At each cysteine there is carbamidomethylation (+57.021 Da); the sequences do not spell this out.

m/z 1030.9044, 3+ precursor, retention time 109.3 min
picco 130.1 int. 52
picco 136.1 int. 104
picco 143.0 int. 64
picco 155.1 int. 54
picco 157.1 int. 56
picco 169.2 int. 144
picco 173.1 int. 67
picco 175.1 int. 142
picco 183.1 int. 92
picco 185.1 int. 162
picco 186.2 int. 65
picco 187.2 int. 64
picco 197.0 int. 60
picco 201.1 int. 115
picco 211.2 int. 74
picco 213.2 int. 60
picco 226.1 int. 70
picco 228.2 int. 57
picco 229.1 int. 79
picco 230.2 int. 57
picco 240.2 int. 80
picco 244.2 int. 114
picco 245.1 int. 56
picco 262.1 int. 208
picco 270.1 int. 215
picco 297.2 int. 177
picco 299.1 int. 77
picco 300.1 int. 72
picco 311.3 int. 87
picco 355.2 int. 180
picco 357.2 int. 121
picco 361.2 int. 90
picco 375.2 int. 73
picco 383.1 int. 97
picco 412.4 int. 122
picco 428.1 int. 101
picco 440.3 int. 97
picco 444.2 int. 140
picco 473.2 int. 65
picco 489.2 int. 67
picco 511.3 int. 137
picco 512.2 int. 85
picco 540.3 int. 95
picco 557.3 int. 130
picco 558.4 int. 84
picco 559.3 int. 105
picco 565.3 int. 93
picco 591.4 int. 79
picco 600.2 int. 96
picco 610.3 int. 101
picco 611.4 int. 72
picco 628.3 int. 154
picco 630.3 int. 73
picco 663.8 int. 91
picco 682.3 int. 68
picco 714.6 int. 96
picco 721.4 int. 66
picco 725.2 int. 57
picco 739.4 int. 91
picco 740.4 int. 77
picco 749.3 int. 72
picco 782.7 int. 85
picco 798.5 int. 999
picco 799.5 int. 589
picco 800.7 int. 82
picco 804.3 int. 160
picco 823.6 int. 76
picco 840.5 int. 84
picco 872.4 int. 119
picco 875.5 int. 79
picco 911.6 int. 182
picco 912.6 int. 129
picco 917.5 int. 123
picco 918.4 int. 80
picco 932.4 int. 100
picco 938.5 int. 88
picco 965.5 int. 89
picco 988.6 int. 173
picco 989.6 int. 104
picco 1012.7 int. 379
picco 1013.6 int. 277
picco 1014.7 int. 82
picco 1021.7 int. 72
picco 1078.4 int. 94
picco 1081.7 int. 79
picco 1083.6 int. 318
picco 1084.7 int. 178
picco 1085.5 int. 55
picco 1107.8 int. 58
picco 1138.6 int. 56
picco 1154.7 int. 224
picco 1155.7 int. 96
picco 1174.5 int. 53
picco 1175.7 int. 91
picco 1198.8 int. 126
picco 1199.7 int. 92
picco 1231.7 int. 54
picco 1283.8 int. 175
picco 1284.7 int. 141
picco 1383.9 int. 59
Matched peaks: y1-H2O at 157.1; y1 at 175.1; b2-H2O at 244.2; b2 at 262.1; b3 at 361.2; y3 at 375.2; b4-H2O at 440.3; b5-H2O at 511.3; y5 at 559.3; y8 at 798.5; y8 isotope at 799.5; y9 at 911.6; y9 isotope at 912.6; b8 at 917.5; b8 isotope at 918.4; b9 at 988.6; b9 isotope at 989.6; y10 at 1012.7; y10 isotope at 1013.6; b22-H2O++ at 1081.7; y11 at 1083.6; y11 isotope at 1084.7; y12 at 1154.7; y12 isotope at 1155.7; b11 at 1198.8; b11 isotope at 1199.7; y13 at 1283.8; y13 isotope at 1284.7
Likeliest peptide: FNVPAQFLAPIPDGIGAVEAATIPAAALTVR
Probability correct: 99%
Formula: C143H228N36O40; Calculated mass: 3089.6914 Da; Intensity explained: 46%; Backbone bonds with an ion: 14 of 30; Protein's organism: Mycolicibacterium smegmatis; Neutral mass: 3089.691 Da; Residues the ladder does not order: F1-N2, P4-L8, P10-I11, P12-V18, P24-A26, A27-L28, T29-V30

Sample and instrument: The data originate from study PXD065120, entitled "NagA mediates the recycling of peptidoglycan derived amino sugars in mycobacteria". The origin of the sample is Mycolicibacterium smegmatis. The sample: material: whole cells; medium: Middlebrook 7H9; time: mid-exponential phase (OD600 0.8); genotype: wild type. The proteins underwent trypsin digestion. MS used: Orbitrap Fusion. The fragment scans are low resolution (about ±0.5 m/z).